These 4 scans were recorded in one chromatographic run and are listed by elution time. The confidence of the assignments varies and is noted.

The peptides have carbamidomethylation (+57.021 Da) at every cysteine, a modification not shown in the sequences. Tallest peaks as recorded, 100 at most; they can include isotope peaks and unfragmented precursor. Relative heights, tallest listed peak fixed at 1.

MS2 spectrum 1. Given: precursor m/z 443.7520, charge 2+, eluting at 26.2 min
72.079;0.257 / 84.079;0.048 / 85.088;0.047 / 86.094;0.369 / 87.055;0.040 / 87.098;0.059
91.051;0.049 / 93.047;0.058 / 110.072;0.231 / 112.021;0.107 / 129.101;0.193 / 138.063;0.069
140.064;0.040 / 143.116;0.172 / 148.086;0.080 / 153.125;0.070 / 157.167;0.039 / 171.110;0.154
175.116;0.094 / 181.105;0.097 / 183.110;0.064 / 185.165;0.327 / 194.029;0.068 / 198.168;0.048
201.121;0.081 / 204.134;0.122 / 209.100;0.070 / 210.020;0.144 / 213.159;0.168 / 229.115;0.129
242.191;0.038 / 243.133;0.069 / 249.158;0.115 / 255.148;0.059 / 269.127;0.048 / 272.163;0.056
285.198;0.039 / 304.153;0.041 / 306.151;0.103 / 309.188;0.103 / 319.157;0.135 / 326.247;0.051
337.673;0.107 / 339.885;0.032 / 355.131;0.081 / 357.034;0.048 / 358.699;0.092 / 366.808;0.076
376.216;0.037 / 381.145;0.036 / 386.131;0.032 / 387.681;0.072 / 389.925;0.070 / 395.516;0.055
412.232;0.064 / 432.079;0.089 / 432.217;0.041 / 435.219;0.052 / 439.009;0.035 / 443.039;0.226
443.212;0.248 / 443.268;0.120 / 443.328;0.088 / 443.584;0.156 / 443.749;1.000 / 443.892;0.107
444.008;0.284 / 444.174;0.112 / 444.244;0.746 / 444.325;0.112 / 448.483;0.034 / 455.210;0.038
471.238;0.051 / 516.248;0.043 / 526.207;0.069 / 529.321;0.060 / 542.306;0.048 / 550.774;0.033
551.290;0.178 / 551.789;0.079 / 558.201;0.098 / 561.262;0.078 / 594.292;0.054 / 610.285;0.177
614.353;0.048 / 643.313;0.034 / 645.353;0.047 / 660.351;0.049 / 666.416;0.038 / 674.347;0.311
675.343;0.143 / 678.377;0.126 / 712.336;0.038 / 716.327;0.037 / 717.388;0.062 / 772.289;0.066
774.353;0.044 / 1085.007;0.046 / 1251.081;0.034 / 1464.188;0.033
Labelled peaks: 72.079 imm(V), 86.094 imm(L/I), 87.098 imm(L/I)+i, 175.116 y1, 185.165 a2, 213.159 b2, 326.247 b3, 337.673 y5^2, 432.217 y3, 443.749 p^2, 561.262 y4, 674.347 y5
Best match: LVLEQER (confidence 0.25)

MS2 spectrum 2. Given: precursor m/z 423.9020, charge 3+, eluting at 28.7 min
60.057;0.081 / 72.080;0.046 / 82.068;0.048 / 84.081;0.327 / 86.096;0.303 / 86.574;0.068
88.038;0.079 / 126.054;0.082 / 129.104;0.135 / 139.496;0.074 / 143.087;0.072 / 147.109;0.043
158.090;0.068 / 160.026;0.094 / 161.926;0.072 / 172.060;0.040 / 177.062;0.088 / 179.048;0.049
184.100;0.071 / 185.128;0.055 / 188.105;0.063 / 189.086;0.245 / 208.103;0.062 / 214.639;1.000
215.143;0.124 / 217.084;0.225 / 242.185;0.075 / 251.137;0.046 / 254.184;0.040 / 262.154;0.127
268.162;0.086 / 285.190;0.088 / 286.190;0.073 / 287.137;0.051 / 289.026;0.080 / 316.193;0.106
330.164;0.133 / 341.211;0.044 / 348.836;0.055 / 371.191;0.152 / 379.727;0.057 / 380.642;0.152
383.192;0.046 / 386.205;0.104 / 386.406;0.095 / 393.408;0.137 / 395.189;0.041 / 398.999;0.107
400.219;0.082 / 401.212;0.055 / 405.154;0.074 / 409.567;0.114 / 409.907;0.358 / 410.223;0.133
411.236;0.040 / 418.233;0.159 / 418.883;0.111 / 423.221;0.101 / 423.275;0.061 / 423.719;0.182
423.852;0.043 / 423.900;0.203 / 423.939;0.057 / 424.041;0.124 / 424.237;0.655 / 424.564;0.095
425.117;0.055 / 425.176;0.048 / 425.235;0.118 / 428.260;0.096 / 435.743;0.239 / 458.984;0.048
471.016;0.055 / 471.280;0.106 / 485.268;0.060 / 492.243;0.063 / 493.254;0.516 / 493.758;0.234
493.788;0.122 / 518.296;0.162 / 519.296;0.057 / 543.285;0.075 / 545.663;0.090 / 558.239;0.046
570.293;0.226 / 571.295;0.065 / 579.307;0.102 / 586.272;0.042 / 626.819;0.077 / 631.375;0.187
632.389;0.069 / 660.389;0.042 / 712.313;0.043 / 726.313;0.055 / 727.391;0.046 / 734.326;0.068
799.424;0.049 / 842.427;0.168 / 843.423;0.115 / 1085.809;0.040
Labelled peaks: nothing assigned
Best match: no peptide assigned

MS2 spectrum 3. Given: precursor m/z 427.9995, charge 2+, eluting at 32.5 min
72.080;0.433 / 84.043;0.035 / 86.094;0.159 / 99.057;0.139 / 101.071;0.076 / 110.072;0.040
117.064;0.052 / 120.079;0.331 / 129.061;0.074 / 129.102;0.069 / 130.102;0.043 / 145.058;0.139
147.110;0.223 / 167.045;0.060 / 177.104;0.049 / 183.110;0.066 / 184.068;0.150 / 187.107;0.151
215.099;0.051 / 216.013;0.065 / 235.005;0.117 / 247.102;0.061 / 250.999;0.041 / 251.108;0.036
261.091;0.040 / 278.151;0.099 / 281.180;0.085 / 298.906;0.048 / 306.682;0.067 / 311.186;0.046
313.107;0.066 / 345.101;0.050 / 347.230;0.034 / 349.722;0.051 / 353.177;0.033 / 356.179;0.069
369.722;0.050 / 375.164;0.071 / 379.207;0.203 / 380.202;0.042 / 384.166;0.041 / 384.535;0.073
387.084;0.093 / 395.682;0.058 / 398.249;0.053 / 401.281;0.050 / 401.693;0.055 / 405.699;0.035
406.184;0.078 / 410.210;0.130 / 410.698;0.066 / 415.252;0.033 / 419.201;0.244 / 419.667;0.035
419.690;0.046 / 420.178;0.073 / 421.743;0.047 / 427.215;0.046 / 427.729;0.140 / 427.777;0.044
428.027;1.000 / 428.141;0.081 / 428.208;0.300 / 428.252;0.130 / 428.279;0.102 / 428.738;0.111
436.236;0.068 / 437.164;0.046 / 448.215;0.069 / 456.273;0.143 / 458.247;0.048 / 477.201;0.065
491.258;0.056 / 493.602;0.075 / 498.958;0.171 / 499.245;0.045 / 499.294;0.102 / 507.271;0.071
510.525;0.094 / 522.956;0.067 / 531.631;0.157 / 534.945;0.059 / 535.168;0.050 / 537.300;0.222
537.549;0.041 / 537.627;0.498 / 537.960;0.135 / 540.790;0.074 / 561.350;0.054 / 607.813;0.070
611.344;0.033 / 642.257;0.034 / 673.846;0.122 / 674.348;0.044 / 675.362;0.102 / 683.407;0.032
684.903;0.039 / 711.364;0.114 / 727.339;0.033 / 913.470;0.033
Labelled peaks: nothing assigned
Best match: unidentified

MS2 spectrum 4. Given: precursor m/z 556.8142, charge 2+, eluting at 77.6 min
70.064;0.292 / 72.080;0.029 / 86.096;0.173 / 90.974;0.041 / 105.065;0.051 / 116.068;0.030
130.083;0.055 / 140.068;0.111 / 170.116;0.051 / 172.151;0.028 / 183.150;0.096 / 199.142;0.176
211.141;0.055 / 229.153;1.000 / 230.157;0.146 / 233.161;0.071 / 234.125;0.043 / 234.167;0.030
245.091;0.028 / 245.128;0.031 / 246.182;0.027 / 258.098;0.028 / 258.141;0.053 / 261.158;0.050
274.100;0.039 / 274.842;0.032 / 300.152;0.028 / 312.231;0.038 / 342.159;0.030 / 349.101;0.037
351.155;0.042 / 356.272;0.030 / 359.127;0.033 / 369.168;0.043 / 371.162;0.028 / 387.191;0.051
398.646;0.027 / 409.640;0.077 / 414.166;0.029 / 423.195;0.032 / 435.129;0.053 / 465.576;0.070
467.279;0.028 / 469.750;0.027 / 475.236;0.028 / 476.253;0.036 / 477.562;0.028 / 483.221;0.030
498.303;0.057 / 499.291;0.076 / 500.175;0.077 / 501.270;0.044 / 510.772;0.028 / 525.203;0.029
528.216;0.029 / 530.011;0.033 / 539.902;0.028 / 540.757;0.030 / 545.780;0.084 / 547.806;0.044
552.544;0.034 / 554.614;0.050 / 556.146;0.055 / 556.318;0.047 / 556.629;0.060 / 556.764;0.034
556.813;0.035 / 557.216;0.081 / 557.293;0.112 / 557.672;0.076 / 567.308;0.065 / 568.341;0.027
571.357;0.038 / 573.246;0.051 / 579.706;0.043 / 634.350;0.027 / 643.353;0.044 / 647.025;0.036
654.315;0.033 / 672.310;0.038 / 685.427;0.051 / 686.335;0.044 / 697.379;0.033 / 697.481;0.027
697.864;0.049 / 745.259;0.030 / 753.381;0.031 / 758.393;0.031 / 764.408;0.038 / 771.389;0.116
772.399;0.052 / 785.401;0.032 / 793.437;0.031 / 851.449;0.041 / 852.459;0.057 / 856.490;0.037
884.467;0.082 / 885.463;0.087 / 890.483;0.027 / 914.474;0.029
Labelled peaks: nothing assigned
Best match: unassigned

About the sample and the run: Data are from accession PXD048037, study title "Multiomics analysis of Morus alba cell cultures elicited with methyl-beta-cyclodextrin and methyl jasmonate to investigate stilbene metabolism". Source organism: Morus alba. Digestion enzyme: trypsin. Acquisition details: instrument 6550 iFunnel Q-TOF LC/MS, fragmentation CID.